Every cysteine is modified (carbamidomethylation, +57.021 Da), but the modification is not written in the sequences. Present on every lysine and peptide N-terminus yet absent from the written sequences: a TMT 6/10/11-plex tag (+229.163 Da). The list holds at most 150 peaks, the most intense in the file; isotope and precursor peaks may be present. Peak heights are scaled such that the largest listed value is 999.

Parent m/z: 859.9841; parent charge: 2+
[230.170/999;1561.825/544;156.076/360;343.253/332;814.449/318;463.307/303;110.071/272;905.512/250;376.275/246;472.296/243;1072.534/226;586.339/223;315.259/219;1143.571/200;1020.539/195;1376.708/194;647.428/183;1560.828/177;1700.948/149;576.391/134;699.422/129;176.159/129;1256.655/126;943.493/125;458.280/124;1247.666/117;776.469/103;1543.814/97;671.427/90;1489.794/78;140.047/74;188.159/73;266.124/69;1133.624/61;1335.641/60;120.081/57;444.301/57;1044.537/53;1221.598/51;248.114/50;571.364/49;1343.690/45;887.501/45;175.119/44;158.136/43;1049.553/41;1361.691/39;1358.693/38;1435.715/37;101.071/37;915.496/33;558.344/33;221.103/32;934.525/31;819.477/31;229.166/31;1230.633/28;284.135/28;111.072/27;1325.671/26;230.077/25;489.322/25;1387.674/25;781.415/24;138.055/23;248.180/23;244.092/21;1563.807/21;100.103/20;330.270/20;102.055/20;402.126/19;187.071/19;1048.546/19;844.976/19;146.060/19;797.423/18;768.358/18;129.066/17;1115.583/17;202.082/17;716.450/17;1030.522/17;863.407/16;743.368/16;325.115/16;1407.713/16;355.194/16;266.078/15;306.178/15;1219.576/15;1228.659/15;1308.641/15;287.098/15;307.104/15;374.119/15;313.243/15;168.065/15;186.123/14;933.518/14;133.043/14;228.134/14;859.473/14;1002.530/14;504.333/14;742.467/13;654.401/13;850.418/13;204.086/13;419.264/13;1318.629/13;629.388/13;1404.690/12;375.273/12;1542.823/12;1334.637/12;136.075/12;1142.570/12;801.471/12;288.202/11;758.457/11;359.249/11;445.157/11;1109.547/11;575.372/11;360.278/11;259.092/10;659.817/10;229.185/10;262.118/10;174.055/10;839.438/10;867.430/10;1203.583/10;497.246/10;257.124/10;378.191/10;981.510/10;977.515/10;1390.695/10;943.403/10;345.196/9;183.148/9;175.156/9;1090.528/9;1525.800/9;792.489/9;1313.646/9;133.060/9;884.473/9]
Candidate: IENIDEEALSK
Confidence: very high
Modifications: only the fixed ones; Molecular formula: C69[13C]8H129N15[15N]2O26; Calculated monoisotopic mass: 1717.9504 Da; Precursor error: +1.9 ppm; Intensity explained: 59%; Backbone bonds with an ion: 10 of 10; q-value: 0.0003; Protein match: EF-hand domain-containing protein (NEMVEDRAFT_v1g224223, A7T9M9); Residues: 4-14; Protein's organism: Nematostella vectensis
Marked peaks: 230.17 [intact tag]; 343.25 [b1]; 814.45 [b5]; 463.31 [y2]; 905.51 [y6]; 376.28 [y1]; 472.30 [b2]; 1072.53 [b7]; 586.34 [b3]; 315.26 [a1]; 1143.57 [b8]; 1020.54 [y7]; 1376.71 [y10]; 647.43 [y4]; 576.39 [y3]; 699.42 [b4]; 1256.66 [b9]; 943.49 [b6]; 1247.67 [y9]; 776.47 [y5]; 671.43 [a4]; 1133.62 [y8]; 444.30 [a2]; 1044.54 [a7]; 1343.69 [b10]; 887.50 [y6-H2O]; 1358.69 [y10-H2O]; 915.50 [a6]; 558.34 [a3]; 1230.63 [y9-NH3]; 1325.67 [b10-H2O]; 244.09 [EN internal]; 102.06 [immonium E]; 797.42 [b5-NH3]; 1115.58 [a8]; 1228.66 [a9]; 374.12 [DEE internal]; 228.13 [NI internal]; 1002.53 [y7-H2O]; 758.46 [y5-H2O]; 359.25 [y1-NH3]; 445.16 [DEEA internal]; 259.09 [EE internal]

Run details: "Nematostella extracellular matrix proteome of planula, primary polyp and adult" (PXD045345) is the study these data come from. Sample origin: Nematostella vectensis. Sample conditions: material: decellularized mesoglea (extracellular matrix). Proteolysis: trypsin. Instrument: Q Exactive.